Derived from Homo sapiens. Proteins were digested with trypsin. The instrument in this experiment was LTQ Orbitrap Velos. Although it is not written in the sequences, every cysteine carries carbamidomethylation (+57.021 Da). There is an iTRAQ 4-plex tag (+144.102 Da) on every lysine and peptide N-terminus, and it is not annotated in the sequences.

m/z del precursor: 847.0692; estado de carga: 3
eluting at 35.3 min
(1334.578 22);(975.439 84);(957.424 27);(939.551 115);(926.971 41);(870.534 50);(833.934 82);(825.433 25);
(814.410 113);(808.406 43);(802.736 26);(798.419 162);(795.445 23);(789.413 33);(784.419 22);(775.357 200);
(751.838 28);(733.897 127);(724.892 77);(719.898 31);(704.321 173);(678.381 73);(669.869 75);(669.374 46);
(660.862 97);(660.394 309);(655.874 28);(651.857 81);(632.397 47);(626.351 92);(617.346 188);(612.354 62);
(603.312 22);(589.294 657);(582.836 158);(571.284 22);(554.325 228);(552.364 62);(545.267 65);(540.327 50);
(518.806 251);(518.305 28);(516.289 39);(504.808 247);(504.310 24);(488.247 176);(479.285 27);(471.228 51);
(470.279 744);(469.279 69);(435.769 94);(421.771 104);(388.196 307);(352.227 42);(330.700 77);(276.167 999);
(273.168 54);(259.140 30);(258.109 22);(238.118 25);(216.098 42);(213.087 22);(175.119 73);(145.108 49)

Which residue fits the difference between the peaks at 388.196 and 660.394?
The gap equals 272.198 and corresponds to lysine (K) with an iTRAQ 4-plex tag, which has a residue mass of 272.197.

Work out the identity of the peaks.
{"y2": 276.167, "b6-H3PO4++": 470.279, "y5": 589.294, "b3": 660.394, "b2": 388.196, "b7-H3PO4++": 518.806, "b8-H3PO4++": 554.325, "y7": 775.357, "y4": 488.247, "y6": 704.321, "b13-H3PO4++": 798.419, "b9-H3PO4++": 582.836, "b12-H3PO4++": 733.897, "b6-H3PO4": 939.551, "precursor-H3PO4+++": 814.410, "b5++": 435.769, "b10-H3PO4++": 626.351, "y9": 975.439, "b14-H3PO4++": 833.934, "b3++": 330.700, "b11-H3PO4++": 669.869, "y1": 175.119, "b1": 273.168, "b5": 870.534, "intact tag": 145.108, "a3": 632.397, "int SQ": 216.098, "b16-H3PO4++": 926.971, "y2-NH3": 259.140, "y15++": 751.838, "y9-H2O": 957.424, "int QE": 258.109, "y5-H2O": 571.284, "int PD": 213.087, "y13": 1334.578, "b8++": 603.312}

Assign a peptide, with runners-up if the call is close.
#1 QDKPLS[+79.9663]PAGSSQEAADTPDTR [99%]

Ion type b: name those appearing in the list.
b1, b2, b3, b5 and b8.